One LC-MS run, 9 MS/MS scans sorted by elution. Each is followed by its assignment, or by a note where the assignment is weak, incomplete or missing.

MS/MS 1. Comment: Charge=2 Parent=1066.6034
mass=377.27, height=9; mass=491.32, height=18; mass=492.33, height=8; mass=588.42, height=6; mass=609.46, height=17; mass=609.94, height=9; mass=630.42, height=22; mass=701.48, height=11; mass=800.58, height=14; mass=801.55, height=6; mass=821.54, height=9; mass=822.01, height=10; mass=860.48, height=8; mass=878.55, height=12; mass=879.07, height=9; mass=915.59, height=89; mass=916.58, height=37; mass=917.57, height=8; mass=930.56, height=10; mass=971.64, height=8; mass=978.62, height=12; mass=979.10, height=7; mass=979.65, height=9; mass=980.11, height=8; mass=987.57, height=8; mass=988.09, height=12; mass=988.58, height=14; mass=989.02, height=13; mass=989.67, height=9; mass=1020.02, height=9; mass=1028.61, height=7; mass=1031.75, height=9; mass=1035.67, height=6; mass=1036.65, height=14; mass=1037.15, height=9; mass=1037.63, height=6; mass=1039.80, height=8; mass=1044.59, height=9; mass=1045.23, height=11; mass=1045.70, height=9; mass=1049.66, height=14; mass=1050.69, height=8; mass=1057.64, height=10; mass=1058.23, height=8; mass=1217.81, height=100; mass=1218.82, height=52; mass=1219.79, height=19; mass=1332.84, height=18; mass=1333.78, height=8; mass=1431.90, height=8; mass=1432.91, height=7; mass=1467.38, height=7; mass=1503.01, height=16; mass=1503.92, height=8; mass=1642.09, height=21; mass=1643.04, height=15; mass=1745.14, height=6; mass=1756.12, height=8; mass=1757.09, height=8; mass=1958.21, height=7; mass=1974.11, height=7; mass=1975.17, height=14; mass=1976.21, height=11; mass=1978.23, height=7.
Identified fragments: 630.42 -> y(5), 860.48 -> y(7) +TE, 1217.81 -> y(8) +K(tmt), 609.46 -> y(8)^2, 1332.84 -> y(9) +N(deam), 1431.90 -> y(10) +V, 1642.09 -> y(12) +PI, 821.54 -> y(12)^2, 1756.12 -> y(13) +N, 878.55 -> y(13)^2, 377.27 -> b(1) +(tmt)-F, 491.32 -> b(2) +N, 588.42 -> b(3) +P, 701.48 -> b(4) +I, 800.58 -> b(5) +V, 915.59 -> b(6) +N(deam), 1503.01 -> b(9) +K(tmt)TE, 1745.14 -> b(11) +IE, 1958.21 -> b(13) +NV, 1057.64 -> p-H2O^2, 492.33 -> b(2) M+1, 801.55 -> b(5) M+1, 916.58 -> b(6) M+1, 1218.82 -> y(8) M+1, 1333.78 -> y(9) M+1, 1432.91 -> y(10) M+1, 1503.92 -> b(9) M+1, 1643.04 -> y(12) M+1, 1757.09 -> y(13) M+1
First choice: (tmt)-FNPIVN(deam)K(tmt)TEIENVR
Confidence in the match: confident, 99%
Bond coverage: 10 of 13 | Order taken from the database: T8-E9, I10-E11, N12-V13

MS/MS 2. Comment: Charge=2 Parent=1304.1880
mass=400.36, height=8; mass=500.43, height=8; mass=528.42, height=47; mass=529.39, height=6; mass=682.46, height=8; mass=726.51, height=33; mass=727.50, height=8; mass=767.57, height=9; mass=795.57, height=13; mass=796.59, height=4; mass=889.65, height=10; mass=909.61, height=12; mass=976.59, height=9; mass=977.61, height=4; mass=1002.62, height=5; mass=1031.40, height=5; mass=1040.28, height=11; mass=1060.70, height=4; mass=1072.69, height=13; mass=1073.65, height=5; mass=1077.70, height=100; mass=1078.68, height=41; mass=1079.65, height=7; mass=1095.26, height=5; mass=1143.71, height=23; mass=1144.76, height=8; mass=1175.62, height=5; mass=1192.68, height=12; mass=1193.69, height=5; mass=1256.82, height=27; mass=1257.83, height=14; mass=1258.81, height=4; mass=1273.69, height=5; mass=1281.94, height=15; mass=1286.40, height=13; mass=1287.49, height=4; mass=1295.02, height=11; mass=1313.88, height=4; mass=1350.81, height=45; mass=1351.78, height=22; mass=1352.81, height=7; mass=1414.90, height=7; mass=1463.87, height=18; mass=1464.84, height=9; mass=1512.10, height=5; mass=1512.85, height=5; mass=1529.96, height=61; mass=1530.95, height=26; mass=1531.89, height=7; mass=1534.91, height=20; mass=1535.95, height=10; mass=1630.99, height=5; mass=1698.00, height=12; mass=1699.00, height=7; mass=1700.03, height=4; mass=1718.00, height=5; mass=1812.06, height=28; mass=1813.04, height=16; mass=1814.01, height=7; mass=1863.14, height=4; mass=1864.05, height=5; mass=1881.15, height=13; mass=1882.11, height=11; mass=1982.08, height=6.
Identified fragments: 726.51 -> y(6), 889.65 -> y(7) +Y, 976.59 -> y(8) +S, 1077.70 -> y(9) +T, 1192.68 -> y(10) +N(deam), 1350.81 -> y(12) +GT, 1463.87 -> y(13) +L, 1534.91 -> y(14) +A, 1698.00 -> y(15) +Y, 1812.06 -> y(16) +N, 1982.08 -> y(18) +GI, 1040.28 -> y(19)^2 +P, 400.36 -> b(2) +(tmt)-VA, 528.42 -> b(3) +Q, 682.46 -> b(5) +PG, 795.57 -> b(6) +I, 909.61 -> b(7) +N, 1072.69 -> b(8) +Y, 1143.71 -> b(9) +A, 1256.82 -> b(10) +L, 1313.88 -> b(11) +G, 1414.90 -> b(12) +T, 1529.96 -> b(13) +N(deam), 1630.99 -> b(14) +T, 1718.00 -> b(15) +S, 1881.15 -> b(16) +Y, 1060.70 -> y(9)-NH3, 1175.62 -> y(10)-NH3, 1095.26 -> y(20)-H2O^2, 1863.14 -> b(16)-H2O, 1864.05 -> b(16)-NH3, 500.43 -> a(3), 767.57 -> a(6), 1295.02 -> p-H2O^2, 529.39 -> b(3) M+1, 727.50 -> y(6) M+1, 796.59 -> b(6) M+1, 977.61 -> y(8) M+1, 1073.65 -> b(8) M+1, 1078.68 -> y(9) M+1, 1144.76 -> b(9) M+1, 1193.69 -> y(10) M+1, 1257.83 -> b(10) M+1, 1351.78 -> y(12) M+1, 1464.84 -> y(13) M+1, 1530.95 -> b(13) M+1, 1535.95 -> y(14) M+1, 1699.00 -> y(15) M+1, 1813.04 -> y(16) M+1, 1882.11 -> b(16) M+1
First choice: (tmt)-VAQPGINYALGTN(deam)TSYPNNLLR with an M+1 precursor
Confidence in the match: probable, 90%
Bond coverage: 15 of 21 | Order taken from the database: V1-A2, P17-R22

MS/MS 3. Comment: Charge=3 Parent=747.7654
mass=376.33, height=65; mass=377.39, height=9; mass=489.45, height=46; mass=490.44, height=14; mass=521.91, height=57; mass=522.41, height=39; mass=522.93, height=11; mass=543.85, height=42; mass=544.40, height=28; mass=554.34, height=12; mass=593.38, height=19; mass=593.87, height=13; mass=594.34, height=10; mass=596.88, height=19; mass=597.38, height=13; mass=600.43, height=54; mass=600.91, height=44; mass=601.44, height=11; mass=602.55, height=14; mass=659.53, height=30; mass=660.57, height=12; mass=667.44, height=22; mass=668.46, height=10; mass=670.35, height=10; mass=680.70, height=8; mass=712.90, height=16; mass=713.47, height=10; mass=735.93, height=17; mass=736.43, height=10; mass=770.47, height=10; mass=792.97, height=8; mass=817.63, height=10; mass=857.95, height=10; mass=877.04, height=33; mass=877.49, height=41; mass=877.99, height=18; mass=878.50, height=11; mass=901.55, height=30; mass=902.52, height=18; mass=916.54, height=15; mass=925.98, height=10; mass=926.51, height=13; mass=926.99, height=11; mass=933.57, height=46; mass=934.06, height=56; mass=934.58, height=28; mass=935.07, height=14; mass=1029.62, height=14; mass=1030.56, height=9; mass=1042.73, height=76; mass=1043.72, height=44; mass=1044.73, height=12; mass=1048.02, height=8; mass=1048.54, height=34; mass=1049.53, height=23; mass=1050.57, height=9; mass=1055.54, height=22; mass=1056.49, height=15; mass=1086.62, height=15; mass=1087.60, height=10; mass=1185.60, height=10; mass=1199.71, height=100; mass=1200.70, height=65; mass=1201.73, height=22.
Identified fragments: 376.33 -> y(1) +K(tmt), 489.45 -> y(2) +I, 602.55 -> y(3) +L, 659.53 -> y(4) +G, 817.63 -> y(6) +AS, 1042.73 -> y(9) +PGA, 521.91 -> y(9)^2, 901.55 -> b(6), 1029.62 -> b(7) +Q, 1086.62 -> b(8) +G, 1199.71 -> b(9) +I, 600.43 -> b(9)^2, 712.90 -> b(12)^2 +PGA, 877.04 -> b(16)^2, 933.57 -> b(17)^2 +I, 770.47 -> b(5)-H2O, 377.39 -> y(1) M+1, 490.44 -> y(2) M+1, 660.57 -> y(4) M+1, 902.52 -> b(6) M+1, 1030.56 -> b(7) M+1, 1043.72 -> y(9) M+1, 1087.60 -> b(8) M+1, 1200.70 -> b(9) M+1
First choice: (tmt)-N(deam)NVTEIQGIPGAASGLIK(tmt)
Confidence in the match: possible, 55%
Other contenders: (tmt)-NN(deam)VTEIQGIPGAASGLIK(tmt) (unlikely, 35%)

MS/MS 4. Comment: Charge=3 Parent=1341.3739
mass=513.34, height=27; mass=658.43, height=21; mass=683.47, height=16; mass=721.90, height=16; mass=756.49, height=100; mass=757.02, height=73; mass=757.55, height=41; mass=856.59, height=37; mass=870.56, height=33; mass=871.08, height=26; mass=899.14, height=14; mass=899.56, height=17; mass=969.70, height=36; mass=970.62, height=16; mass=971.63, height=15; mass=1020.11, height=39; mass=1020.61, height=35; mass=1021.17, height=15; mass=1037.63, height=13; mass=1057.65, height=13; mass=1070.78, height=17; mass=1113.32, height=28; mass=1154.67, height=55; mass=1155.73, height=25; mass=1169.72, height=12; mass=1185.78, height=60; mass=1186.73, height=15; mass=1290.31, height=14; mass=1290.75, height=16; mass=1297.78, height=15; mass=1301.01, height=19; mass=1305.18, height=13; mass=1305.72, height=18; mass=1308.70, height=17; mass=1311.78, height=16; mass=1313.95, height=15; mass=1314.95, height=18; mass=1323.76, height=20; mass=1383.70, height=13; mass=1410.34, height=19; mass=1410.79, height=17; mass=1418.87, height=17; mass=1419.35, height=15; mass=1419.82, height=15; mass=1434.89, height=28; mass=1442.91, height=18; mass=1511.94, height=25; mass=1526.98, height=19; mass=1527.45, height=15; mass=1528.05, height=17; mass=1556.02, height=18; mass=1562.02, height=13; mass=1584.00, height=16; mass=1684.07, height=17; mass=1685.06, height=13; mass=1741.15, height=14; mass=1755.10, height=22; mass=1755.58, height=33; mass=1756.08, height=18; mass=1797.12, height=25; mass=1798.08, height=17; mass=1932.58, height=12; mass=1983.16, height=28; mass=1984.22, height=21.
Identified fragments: 513.34 -> y(5), 683.47 -> y(7) +GL, 899.56 -> y(9) +SE, 970.62 -> y(10) +A, 1057.65 -> y(11) +S, 1154.67 -> y(12) +P, 1511.94 -> y(13) +K(tmt), 756.49 -> y(13)^2, 870.56 -> y(15)^2 +LD, 1020.11 -> y(18)^2 +PSD, 1113.32 -> y(19)^2 +W, 1169.72 -> y(20)^2 +L, 1290.75 -> y(22)^2 +LQ(deam), 1419.35 -> y(24)^2 +QE, 1584.00 -> y(27)^2 +LTD, 658.43 -> b(5), 856.59 -> b(7) +VV, 969.70 -> b(8) +L, 1070.78 -> b(9) +T, 1185.78 -> b(10) +D, 1313.95 -> b(11) +Q, 1442.91 -> b(12) +E, 1556.02 -> b(13) +L, 1434.89 -> b(22)^2, 1526.98 -> b(24)^2 +PS, 1755.58 -> b(29)^2, 1410.34 -> y(24)-H2O^2, 1155.73 -> y(12) M+1, 1186.73 -> b(10) M+1
First choice: (tmt)-TAGAQVVLTDQELQ(deam)LWPSDLDK(tmt)PSASEGLPPGSR
Confidence in the match: likely, 65%
Other contenders: (tmt)-TAGAQVVLTDQELQLWPSDLDK(tmt)PSASEGLPPGSR with an M+1 precursor (unlikely, 25%)

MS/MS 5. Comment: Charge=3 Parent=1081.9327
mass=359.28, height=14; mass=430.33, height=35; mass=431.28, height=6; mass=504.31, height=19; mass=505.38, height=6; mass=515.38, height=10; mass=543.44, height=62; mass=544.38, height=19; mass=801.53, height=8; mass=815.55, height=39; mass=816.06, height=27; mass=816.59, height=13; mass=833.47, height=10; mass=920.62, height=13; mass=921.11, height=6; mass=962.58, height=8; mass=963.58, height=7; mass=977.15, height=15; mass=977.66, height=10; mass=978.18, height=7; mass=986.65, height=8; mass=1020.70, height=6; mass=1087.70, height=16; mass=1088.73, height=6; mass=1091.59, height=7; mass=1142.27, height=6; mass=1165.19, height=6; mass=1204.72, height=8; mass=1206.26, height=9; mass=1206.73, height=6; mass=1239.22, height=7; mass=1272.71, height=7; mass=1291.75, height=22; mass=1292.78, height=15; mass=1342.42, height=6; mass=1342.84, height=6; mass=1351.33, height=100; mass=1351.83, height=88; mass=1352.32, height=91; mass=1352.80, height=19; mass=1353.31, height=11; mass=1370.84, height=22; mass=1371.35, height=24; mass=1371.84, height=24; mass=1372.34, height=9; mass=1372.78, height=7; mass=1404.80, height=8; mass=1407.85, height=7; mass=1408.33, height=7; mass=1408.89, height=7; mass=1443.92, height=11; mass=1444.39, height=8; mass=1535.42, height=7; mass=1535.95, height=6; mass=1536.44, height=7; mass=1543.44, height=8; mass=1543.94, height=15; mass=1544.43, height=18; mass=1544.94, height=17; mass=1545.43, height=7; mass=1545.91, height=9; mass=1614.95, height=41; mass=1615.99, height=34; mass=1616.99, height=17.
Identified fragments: 504.31 -> y(4), 833.47 -> y(7) +TLN(deam), 962.58 -> y(8) +E, 1091.59 -> y(9) +E, 1204.72 -> y(10) +L, 1291.75 -> y(11) +S, 1404.80 -> y(12) +L, 1614.95 -> y(14) +PL, 986.65 -> y(15)^2 +K(tmt), 1165.19 -> y(19)^2, 1351.33 -> y(22)^2 +PQF, 1407.85 -> y(23)^2 +I, 359.28 -> b(1) +(tmt)-E, 430.33 -> b(2) +A, 543.44 -> b(3) +I, 1272.71 -> b(10), 815.55 -> b(11)^2 +K(tmt), 920.62 -> b(13)^2 +PL, 977.15 -> b(14)^2 +L, 1020.70 -> b(15)^2 +S, 1206.26 -> b(18)^2 +LEE, 1370.84 -> b(21)^2 +TLN(deam), 1535.42 -> b(24)^2 +VTE, 1342.42 -> y(22)-H2O^2, 515.38 -> a(3), 431.28 -> b(2) M+1, 505.38 -> y(4) M+1, 544.38 -> b(3) M+1, 1292.78 -> y(11) M+1, 1615.99 -> y(14) M+1
First choice: (tmt)-EAIPQFSAAQK(tmt)PLLSLEETLN(deam)VTER
Confidence in the match: confident, 98%
Bond coverage: 14 of 24 | Order taken from the database: P4-F6, S7-Q10, P12-L13, T19-N21, V22-E24

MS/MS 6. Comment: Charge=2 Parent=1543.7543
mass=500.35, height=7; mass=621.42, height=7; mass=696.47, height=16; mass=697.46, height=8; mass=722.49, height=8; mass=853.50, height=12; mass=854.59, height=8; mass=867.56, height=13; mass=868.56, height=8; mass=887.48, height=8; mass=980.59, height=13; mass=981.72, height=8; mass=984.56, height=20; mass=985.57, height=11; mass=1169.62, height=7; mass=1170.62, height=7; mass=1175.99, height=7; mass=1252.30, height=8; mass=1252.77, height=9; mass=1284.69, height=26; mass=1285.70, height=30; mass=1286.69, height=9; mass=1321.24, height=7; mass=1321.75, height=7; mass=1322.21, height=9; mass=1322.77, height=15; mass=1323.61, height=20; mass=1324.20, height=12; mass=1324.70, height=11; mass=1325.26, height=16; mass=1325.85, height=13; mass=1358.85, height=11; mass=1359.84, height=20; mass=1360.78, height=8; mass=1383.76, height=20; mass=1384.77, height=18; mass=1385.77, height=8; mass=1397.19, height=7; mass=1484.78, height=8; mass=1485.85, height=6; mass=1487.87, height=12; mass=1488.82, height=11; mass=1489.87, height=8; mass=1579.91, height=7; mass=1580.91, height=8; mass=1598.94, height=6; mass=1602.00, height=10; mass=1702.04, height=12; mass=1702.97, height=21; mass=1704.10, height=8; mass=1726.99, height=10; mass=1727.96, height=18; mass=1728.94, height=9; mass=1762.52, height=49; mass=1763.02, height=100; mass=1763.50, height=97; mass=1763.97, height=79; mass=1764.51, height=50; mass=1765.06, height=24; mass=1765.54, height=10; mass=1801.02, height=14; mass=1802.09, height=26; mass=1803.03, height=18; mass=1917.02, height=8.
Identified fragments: 500.35 -> y(4), 696.47 -> y(6) +PV, 867.56 -> y(8) +GN, 980.59 -> y(9) +L, 1358.85 -> y(12) +C(cam)FA, 1487.87 -> y(13) +E, 1702.04 -> y(15) +TL, 1801.02 -> y(16) +V, 621.42 -> b(3) +(tmt)-DIY, 722.49 -> b(4) +T, 853.50 -> b(5) +M, 984.56 -> b(6) +M, 1169.62 -> b(8) +GQ, 1284.69 -> b(9) +N(deam), 1383.76 -> b(10) +V, 1484.78 -> b(11) +T, 1726.99 -> b(13) +LE, 1579.91 -> b(12)-H2O, 1580.91 -> b(12)-NH3, 697.46 -> y(6) M+1, 854.59 -> b(5) M+1, 868.56 -> y(8) M+1, 981.72 -> y(9) M+1, 985.57 -> b(6) M+1, 1170.62 -> b(8) M+1, 1384.77 -> b(10) M+1, 1485.85 -> b(11) M+1, 1488.82 -> y(13) M+1
First choice: (tmt)-DIYTMMGQN(deam)VTLEC(cam)FALGNPVPDIR with an M+2 precursor
Confidence in the match: likely, 80%
Other contenders: (tmt)-DIYTMMGQ(deam)NVTLEC(cam)FALGNPVPDIR with an M+2 precursor (unlikely, 10%)

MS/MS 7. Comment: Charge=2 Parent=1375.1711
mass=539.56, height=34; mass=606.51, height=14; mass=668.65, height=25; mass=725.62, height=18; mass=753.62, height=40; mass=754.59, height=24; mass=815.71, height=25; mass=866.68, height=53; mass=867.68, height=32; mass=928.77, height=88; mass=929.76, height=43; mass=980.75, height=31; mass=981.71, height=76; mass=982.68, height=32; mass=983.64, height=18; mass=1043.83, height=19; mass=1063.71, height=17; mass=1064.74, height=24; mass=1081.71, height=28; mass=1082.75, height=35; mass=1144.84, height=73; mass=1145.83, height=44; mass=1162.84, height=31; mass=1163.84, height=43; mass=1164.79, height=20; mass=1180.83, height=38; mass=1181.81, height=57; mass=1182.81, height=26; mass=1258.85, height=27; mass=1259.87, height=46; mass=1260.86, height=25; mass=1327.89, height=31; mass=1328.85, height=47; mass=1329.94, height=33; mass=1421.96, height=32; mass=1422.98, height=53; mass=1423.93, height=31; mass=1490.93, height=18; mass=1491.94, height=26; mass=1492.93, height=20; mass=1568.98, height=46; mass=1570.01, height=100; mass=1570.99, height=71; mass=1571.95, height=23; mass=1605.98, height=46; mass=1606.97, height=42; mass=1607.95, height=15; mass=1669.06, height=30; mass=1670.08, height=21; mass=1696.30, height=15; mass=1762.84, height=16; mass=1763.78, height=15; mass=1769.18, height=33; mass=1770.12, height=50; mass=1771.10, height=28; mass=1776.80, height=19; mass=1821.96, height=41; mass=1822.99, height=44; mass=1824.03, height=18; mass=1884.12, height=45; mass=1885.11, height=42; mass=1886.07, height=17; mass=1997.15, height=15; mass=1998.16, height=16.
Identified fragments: 539.56 -> y(2) +YK(tmt), 668.65 -> y(3) +E, 815.71 -> y(4) +F, 928.77 -> y(5) +L, 1043.83 -> y(6) +D, 1144.84 -> y(7) +T, 1259.87 -> y(8) +N(deam), 1422.98 -> y(9) +Y, 1570.01 -> y(10) +F, 1669.06 -> y(11) +V, 1770.12 -> y(12) +T, 1884.12 -> y(13) +N, 1997.15 -> y(14) +I, 606.51 -> b(3) +(tmt)-N(deam)C(cam)T, 753.62 -> b(4) +F, 866.68 -> b(5) +I, 980.75 -> b(6) +N, 1081.71 -> b(7) +T, 1180.83 -> b(8) +V, 1327.89 -> b(9) +F, 1490.93 -> b(10) +Y, 1605.98 -> b(11) +N(deam), 1821.96 -> b(13) +TD, 1063.71 -> b(7)-H2O, 1064.74 -> b(7)-NH3, 1162.84 -> b(8)-H2O, 1163.84 -> b(8)-NH3, 725.62 -> a(4), 754.59 -> b(4) M+1, 867.68 -> b(5) M+1, 929.76 -> y(5) M+1, 1145.83 -> y(7) M+1, 1164.79 -> b(8)-NH3 M+1, 1260.86 -> y(8) M+1, 1423.93 -> y(9) M+1, 1570.99 -> y(10) M+1, 1606.97 -> b(11) M+1, 1670.08 -> y(11) M+1, 1771.10 -> y(12) M+1, 1822.99 -> b(13) M+1, 1885.11 -> y(13) M+1, 1998.16 -> y(14) M+1
First choice: (tmt)-N(deam)C(cam)TFINTVFYN(deam)TDLFEYK(tmt)
Confidence in the match: probable, 85%
Other contenders: (tmt)-N(deam)C(cam)TFIN(deam)TVFYNTDLFEYK(tmt) (unlikely, 5%)
Bond coverage: 14 of 17 | Order taken from the database: N1-T3, Y17-K18

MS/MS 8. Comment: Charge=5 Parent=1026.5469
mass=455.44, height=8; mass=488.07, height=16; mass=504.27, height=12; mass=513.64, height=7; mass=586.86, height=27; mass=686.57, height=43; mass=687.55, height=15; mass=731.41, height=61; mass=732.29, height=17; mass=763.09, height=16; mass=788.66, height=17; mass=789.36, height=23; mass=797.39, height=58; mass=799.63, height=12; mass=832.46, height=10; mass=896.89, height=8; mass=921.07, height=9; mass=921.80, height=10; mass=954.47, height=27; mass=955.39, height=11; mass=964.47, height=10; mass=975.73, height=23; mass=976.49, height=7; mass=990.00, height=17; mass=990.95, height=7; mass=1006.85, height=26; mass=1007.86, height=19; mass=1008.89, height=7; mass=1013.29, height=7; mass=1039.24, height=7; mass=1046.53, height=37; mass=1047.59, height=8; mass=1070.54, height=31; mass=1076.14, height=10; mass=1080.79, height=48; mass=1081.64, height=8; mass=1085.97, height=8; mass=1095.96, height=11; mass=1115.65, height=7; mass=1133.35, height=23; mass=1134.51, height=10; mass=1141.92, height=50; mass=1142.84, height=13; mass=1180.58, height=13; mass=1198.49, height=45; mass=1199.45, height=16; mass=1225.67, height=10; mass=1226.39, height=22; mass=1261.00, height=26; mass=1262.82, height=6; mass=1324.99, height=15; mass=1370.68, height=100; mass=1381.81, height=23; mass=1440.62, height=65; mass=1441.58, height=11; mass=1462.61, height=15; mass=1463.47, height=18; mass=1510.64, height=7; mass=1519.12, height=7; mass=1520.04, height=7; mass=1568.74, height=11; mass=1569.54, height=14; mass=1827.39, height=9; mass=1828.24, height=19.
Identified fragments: none
First choice: unknown

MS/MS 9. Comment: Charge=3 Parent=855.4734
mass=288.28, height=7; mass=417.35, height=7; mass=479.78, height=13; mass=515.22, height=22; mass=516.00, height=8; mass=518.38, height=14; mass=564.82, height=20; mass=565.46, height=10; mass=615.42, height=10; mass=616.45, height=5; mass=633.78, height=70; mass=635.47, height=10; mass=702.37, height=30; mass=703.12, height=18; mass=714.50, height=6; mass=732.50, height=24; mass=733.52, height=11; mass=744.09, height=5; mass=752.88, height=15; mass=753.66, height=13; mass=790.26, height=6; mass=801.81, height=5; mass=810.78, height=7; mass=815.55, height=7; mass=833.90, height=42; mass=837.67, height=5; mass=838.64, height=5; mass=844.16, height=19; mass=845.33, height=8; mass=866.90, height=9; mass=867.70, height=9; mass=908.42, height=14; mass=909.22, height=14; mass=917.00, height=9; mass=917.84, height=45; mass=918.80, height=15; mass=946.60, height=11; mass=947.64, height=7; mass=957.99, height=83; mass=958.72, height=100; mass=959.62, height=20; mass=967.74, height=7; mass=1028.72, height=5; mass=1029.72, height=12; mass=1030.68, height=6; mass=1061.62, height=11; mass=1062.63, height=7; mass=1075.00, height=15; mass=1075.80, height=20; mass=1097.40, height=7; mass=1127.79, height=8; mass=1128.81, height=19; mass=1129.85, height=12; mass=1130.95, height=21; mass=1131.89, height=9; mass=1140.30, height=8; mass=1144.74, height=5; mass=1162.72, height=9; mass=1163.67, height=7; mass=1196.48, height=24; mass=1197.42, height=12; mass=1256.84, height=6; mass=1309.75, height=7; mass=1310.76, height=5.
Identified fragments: 288.28 -> y(2) +IR, 417.35 -> y(3) +E, 518.38 -> y(4) +T, 946.60 -> y(8), 635.47 -> b(3) +(tmt)-YLQ(deam), 958.72 -> b(6) +PLL, 1029.72 -> b(7) +A, 1128.81 -> b(8) +V, 1256.84 -> b(9) +Q, 702.37 -> b(10)^2 +F, 866.90 -> b(13)^2 +TNL, 1075.00 -> b(17)^2, 615.42 -> y(5)-H2O, 815.55 -> y(7)-H2O, 1144.74 -> y(10)-NH3, 744.09 -> b(11)-H2O^2, 957.99 -> b(15)-H2O^2, 732.50 -> y(6) or b(4), 917.00 -> y(16)^2 or b(14)^2, 947.64 -> y(8) M+1, 959.62 -> b(6) M+1, 1030.68 -> b(7) M+1, 1129.85 -> b(8) M+1
First choice: (tmt)-YLQ(deam)PLLAVQFTNLTVDTEIR
Confidence in the match: probable, 90%
Bond coverage: 11 of 19 | Order taken from the database: Y1-Q3, P4-L6, T11-N12, T14-D16, I19-R20

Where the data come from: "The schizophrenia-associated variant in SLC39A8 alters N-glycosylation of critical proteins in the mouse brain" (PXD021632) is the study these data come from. Cortex lysed in SDS, S-trap tryptic digestion, N-glycopeptide enrichment by HILIC and multi-lectin (ConA, WGA, RCA120), PNGase F deglycosylation, TMT 10-plex labelling, high-pH fractionation into 15 fractions, Orbitrap Fusion Lumos LC-MS/MS. Sample details: organism: Mus musculus; material: cerebral cortex; time: adult; extract: N-glycopeptides (HILIC and multi-lectin enrichment, PNGase F deglycosylated); fraction: 11. Enzymatic digestion was performed using trypsin. Fragmentation was carried out by CID, with Orbitrap Fusion Lumos as the instrument. Expect fragment mass errors of up to 0.5 m/z.